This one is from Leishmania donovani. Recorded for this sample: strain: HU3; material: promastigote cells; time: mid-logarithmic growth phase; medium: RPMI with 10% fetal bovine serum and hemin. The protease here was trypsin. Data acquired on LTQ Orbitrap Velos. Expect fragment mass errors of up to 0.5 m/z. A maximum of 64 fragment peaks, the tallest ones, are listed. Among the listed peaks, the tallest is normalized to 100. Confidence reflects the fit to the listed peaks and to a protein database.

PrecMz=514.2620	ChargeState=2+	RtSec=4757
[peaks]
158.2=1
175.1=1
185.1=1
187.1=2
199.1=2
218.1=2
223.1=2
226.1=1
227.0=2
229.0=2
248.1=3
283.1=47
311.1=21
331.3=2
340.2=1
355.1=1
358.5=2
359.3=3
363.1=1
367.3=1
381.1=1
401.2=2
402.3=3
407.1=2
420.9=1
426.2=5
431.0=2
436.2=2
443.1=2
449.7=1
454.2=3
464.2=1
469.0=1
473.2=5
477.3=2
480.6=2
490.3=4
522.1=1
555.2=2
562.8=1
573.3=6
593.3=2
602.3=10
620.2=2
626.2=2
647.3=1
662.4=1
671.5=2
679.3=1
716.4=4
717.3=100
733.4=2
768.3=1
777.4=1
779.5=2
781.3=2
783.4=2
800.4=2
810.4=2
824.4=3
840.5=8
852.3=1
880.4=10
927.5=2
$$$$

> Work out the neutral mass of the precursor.
1026.509 Da, the result of (m/z minus 1.00728) times 2.

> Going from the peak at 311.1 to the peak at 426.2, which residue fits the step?
They sit 115.1 apart, and that matches aspartate (D) (residue mass 115.0).

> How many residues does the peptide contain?
9 residues long.

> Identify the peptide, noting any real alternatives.
FYDEAALAK
Match confidence: near certain

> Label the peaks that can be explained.
y2	218.1
y3	331.3
y4	402.3
y5	473.2
y6	602.3
y7	717.3
y7²⁺	359.3
y8	880.4
b2	311.1
b3	426.2
b4	555.2
a2	283.1

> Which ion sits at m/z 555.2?
The identity of the m/z 555.2 peak is b4: the first 4 residues (FYDE), charge 1+.

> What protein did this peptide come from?
Mitochondrial glycofamily protein (CGC20_7220, A0A3Q8IBW7), residues 154 to 162; it is shared, with other genes numbering 1.